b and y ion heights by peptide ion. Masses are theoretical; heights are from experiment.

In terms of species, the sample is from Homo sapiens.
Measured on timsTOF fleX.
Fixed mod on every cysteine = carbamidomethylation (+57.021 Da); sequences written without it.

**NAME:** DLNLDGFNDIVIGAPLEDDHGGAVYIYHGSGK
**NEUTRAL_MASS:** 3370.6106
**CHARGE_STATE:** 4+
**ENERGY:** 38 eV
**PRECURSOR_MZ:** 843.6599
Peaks
picco 343.161: 28 [b3]
picco 456.245: 38 [b4]
picco 571.272: 64 [b5]
picco 628.294: 36 [b6]
picco 648.310: 40 [y6]
picco 673.336: 58 [y13²⁺]
picco 761.394: 36 [y7]
picco 775.362: 72 [b7]
picco 852.884: 62 [y16²⁺]
picco 889.405: 63 [b8]
picco 909.426: 58 [y17²⁺]
picco 924.457: 17 [y8]
picco 957.953: 100 [y18²⁺]
picco 993.471: 42 [y19²⁺]
picco 1004.432: 22 [b9]
picco 1021.982: 76 [y20²⁺]
picco 1023.526: 38 [y9]
picco 1078.524: 35 [y21²⁺]
picco 1094.563: 27 [y10]
picco 1117.516: 59 [b10]
picco 1128.058: 34 [y22²⁺]
picco 1184.600: 16 [y23²⁺]
picco 1208.606: 16 [y12]
picco 1216.584: 62 [b11]
$$$$

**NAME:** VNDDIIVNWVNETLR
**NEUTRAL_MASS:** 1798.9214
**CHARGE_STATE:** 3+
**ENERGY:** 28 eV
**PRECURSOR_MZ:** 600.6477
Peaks
picco 329.146: 75 [b3]
picco 389.251: 41 [y3]
picco 444.173: 80 [b4]
picco 459.246: 46 [y7²⁺]
picco 518.293: 68 [y4]
picco 557.257: 57 [b5]
picco 565.801: 85 [y9²⁺]
picco 632.336: 100 [y5]
picco 670.341: 91 [b6]
picco 731.405: 77 [y6]
picco 769.409: 87 [b7]
picco 850.934: 84 [y14²⁺]
picco 883.452: 81 [b8]
picco 917.484: 29 [y7]
picco 1031.527: 62 [y8]
picco 1069.531: 66 [b9]
picco 1130.595: 22 [y9]
picco 1282.643: 52 [b11]
$$$$

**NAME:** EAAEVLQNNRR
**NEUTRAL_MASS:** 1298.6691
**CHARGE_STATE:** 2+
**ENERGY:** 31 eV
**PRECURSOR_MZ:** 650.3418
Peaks
picco 401.167: 100 [b4]
picco 613.319: 44 [b6]
picco 800.449: 74 [y6]
picco 1028.560: 56 [y8]
picco 1170.634: 79 [y10]
$$$$